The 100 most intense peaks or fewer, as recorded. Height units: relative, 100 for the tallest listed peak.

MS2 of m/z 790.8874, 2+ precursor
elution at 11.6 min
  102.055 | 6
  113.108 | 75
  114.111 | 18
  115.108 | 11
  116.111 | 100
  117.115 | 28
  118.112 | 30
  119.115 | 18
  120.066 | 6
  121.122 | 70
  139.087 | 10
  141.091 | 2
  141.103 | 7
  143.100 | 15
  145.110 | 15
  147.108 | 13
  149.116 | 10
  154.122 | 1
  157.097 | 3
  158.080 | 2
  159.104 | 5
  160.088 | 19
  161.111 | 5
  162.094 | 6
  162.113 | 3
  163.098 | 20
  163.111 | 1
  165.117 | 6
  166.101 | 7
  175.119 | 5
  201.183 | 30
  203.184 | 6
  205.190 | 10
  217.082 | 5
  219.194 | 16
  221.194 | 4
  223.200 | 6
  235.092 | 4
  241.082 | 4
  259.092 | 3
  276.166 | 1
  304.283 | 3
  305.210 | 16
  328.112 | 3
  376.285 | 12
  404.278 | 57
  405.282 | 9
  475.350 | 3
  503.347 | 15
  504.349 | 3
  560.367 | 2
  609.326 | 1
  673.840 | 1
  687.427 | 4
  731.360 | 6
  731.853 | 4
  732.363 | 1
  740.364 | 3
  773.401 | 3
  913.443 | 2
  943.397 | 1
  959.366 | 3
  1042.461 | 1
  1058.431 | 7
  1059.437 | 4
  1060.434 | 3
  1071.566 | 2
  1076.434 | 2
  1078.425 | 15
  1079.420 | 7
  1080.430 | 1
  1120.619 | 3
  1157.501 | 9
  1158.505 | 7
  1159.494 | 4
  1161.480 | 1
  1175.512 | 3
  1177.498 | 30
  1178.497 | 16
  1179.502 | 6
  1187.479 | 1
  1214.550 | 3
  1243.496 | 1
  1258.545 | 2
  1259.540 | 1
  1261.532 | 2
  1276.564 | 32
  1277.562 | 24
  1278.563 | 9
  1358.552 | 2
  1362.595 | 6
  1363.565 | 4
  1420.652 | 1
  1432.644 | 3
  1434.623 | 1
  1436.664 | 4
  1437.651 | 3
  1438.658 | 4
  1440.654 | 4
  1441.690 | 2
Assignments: y2 = 235.092, y9 = 1078.425, y10 = 1177.498, b1 = 404.278, b2 = 503.347, b3 = 560.367, b8 2+ = 609.326, b9 2+ = 673.840, b10 2+ = 731.360, y1-H2O = 102.055, y2-H2O = 217.082, y10-H2O = 1159.494, b7-NH3 = 1071.566, a1 = 376.285, a2 = 475.350, whole tag = 305.210, reporter = 113.108, reporter = 114.111, reporter = 115.108, reporter = 116.111, reporter = 117.115, reporter = 118.112, reporter = 119.115, reporter = 121.122, b1 13C = 405.282, b2 13C = 504.349, y9 13C = 1079.420, y9 13C2 = 1080.430, y10 13C = 1178.497, y10 13C2 = 1179.502
Best hit: [iTRAQ8plex]-VVGNREEEEDT - confident, 99%
Modifications: an iTRAQ 8-plex tag on the N-terminus
Elemental formula: C57[13C]7H105N18[15N]O27
Calculated monoisotopic mass: 1579.7632 Da
Error: -1.9 ppm
Explained intensity: 58%
Cleavages seen: 6 of 10
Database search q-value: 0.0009
Protein match: Thioredoxin-related transmembrane protein 1 (A0A3Q1FNQ6)
Residues: 308-318
Taxon: Acanthochromis polyacanthus
Measured neutral mass: 1579.760 Da
Order taken from the database: N4-E8

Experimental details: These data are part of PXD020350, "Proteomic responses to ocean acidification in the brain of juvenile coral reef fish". Species of origin: Acanthochromis polyacanthus. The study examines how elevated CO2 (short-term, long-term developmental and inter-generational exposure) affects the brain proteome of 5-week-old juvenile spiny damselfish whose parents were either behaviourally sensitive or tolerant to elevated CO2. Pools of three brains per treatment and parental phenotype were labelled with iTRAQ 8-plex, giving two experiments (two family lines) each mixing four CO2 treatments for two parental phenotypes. Sample conditions: material: whole brain; time: juvenile, 5 weeks old; extract: protein, tryptic peptides, SCX fractionated; mixed channels: control and elevated CO2 (short-term, long-term, inter-generational) for sensitive and tolerant parental phenotypes. Cleaved with trypsin. Spectra were acquired on Q Exactive HF.